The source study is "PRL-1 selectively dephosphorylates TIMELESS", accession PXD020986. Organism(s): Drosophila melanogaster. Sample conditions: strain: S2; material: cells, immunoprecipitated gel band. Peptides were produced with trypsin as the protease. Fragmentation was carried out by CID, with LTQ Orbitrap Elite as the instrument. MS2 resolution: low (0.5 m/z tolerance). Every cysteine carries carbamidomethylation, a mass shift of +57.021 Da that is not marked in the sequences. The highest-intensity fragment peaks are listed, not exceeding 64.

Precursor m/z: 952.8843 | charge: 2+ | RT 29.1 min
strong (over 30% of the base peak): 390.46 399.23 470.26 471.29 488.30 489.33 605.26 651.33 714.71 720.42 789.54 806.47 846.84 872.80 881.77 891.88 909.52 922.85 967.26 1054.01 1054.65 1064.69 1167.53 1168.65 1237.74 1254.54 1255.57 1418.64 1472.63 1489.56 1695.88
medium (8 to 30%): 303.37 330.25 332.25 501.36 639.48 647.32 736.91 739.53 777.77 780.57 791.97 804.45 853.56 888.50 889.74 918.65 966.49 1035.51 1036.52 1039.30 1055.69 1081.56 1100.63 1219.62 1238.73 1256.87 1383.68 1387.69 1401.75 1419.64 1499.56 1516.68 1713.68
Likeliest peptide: [+27.9949]-VSDSAYSNSCSNSQSQR, probability 80%
Measured neutral mass: 1903.754 Da
Matched peaks: 303.37 (y2) | 330.25 (b3) | 390.46 (y3) | 399.23 (b4-H2O) | 470.26 (b5-H2O) | 488.30 (b5) | 501.36 (y4-NH3) | 605.26 (y5) | 651.33 (b6) | 720.42 (b7-H2O) | 806.47 (y7) | 889.74 (y16++) | 966.49 (y8) | 1035.51 (y9-H2O) | 1081.56 (b10-H2O) | 1167.53 (y10) | 1254.54 (y11) | 1255.57 (y11 M+1) | 1387.69 (b13) | 1713.68 (b16-NH3)